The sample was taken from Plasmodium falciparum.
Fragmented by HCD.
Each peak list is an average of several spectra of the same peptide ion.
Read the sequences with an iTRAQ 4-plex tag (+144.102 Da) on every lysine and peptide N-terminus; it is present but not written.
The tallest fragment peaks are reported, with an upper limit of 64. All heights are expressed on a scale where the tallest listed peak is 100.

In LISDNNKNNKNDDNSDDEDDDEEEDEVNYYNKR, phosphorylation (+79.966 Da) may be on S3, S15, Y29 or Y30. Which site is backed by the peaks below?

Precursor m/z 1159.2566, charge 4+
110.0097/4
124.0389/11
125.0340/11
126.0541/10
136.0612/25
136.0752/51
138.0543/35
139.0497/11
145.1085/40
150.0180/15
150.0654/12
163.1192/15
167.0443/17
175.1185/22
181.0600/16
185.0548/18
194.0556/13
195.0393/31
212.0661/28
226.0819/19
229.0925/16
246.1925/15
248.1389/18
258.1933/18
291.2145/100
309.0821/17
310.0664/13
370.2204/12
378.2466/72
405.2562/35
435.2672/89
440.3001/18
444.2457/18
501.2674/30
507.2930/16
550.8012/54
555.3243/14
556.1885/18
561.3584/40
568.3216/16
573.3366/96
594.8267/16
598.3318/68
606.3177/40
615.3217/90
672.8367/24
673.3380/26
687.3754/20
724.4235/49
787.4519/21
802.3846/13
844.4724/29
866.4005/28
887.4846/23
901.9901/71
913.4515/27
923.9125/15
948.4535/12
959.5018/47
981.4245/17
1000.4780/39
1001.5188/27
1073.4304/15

It is S15, and not S3, that fits b4 at 573.3366, b12^2 at 901.9901 and b13^2 at 959.5018. A fit to y6^2 at 501.2674, y7^2 at 550.8012 and y8^2 at 615.3217 is obtained with S15 and not with Y29. The assignment to S15 agrees with y7^2 at 550.8012, y8^2 at 615.3217 and y4 at 724.4235, while the assignment to Y30 does not. With the modification at S15, the peptide reads LISDNNKNNKNDDNS[Phospho]DDEDDDEEEDEVNYYNKR.

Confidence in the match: 99%
Assignments: 136.0752 (Y immonium); 145.1085 (intact tag); 175.1185 (y1); 229.0925 (int(NN)); 258.1933 (b1); 440.3001 (b3-H2O); 444.2457 (y5^2); 501.2674 (y6^2); 550.8012 (y7^2); 555.3243 (b4-H2O); 561.3584 (y3); 573.3366 (b4); 606.3177 (y8-H2O^2); 615.3217 (y8^2); 672.8367 (y9^2); 673.3380 (y9^2 13C); 687.3754 (b5); 724.4235 (y4); 787.4519 (b10^2); 844.4724 (b11^2); 866.4005 (y12^2); 887.4846 (y5); 901.9901 (b12^2); 923.9125 (y13^2); 959.5018 (b13^2); 981.4245 (y14^2); 1001.5188 (y6)